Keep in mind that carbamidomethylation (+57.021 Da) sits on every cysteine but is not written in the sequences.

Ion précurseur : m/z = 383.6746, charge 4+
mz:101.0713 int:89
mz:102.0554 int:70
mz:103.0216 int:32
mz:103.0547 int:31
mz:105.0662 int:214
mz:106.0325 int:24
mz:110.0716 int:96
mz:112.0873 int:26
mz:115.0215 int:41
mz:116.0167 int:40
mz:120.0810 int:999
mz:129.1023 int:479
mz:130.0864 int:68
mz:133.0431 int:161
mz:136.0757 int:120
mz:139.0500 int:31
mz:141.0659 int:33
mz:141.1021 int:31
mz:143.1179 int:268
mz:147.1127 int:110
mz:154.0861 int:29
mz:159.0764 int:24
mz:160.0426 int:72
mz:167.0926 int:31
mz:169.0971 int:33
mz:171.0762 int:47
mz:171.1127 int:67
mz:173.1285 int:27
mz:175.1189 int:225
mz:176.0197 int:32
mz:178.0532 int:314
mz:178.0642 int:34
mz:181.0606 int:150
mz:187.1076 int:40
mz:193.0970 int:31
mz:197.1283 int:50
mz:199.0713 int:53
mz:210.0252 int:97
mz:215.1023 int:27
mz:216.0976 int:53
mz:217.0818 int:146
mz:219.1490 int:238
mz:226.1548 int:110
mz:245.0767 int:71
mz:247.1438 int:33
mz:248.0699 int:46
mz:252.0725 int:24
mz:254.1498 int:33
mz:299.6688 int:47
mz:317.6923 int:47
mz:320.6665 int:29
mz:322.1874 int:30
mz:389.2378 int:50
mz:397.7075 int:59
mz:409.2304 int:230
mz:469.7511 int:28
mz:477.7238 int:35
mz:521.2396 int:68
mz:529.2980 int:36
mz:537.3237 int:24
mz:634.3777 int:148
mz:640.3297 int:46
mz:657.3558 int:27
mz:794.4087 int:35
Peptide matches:
1. FVDESCCPKPHR (0.99)
Cleavages seen: 8 of 11 | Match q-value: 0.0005
Explained peaks:
| m/z | ion |
|---|---|
| 120.0810 | immonium F |
| 219.1490 | a2 |
| 409.2304 | y3 |
| 175.1189 | y1 |
| 133.0431 | immonium C(cam) |
| 634.3777 | y5 |
| 110.0716 | immonium H |
| 102.0554 | immonium E |
| 521.2396 | y8 2+ |
| 397.7075 | y6 2+ |
| 317.6923 | y5 2+ |
| 477.7238 | y7 2+ |
| 794.4087 | y6 |
| 247.1438 | b2 |
| 112.0873 | immonium R-NH3 |
| 537.3237 | y4 |

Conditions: Sample from Macrostomum lignano. Digestion protease: trypsin. Instrument: Q Exactive; fragmentation: HCD.